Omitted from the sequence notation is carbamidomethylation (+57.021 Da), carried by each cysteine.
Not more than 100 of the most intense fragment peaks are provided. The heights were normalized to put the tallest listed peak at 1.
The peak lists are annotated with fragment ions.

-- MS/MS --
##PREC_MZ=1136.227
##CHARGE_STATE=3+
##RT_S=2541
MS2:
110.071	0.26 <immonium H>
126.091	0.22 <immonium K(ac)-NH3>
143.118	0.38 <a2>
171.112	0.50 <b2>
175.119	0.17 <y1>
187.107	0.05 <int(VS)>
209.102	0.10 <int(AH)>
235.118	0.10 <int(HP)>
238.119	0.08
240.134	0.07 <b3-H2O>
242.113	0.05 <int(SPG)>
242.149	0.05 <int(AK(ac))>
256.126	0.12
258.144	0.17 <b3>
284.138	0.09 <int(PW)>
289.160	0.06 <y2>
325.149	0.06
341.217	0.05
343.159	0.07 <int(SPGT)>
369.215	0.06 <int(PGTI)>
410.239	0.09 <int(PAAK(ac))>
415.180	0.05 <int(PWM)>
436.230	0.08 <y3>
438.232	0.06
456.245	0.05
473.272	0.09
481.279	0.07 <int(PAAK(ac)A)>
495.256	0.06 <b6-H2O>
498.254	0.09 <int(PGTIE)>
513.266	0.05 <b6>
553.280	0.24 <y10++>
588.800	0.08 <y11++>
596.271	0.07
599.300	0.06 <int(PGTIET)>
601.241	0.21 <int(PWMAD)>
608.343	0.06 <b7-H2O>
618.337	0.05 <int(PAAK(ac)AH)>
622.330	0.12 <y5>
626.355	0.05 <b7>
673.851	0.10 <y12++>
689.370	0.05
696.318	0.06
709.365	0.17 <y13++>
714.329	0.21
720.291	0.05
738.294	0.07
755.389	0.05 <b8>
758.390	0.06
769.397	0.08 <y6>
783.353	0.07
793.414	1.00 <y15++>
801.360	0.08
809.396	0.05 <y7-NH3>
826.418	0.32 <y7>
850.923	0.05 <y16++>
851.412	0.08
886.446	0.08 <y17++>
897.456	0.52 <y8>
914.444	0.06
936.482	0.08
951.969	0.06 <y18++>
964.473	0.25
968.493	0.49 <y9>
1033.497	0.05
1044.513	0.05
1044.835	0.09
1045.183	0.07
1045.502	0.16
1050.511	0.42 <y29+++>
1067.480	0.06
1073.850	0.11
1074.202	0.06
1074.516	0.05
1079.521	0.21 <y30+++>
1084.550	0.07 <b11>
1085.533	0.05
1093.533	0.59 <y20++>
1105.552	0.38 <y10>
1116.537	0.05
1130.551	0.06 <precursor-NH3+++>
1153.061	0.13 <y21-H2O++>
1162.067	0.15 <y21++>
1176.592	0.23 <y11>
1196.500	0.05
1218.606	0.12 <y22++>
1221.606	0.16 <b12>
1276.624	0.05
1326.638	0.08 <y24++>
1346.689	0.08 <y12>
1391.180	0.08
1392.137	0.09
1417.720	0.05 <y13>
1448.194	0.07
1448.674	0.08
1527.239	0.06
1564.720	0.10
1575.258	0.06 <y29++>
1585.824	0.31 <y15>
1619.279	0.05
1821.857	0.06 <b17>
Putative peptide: AVSPGTIETDIHPWMADPAAK(ac)AHAAGFSVFNR - 99%
Mods: acetylation on K21
Elemental formula: C153H228N42O45S
Monoisotopic mass: 3405.6564 Da
Bonds covered: 24 of 31
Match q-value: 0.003
Protein: 3-oxoacyl-[acyl-carrier protein] reductase (SCO6282, Q93S07)
Organism: Streptomyces coelicolor
Precursor neutral mass: 3405.659 Da
Specificity: one end was not made by the enzyme

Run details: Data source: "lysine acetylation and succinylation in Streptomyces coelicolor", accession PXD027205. Sample origin: Streptomyces coelicolor. Recorded for this sample: strain: M145; material: mycelium cells; medium: TSB with 50 mM glucose; time: log phase, 2 days. Proteins were proteolysed with trypsin. Which instrument and fragmentation? Q Exactive HF-X and HCD.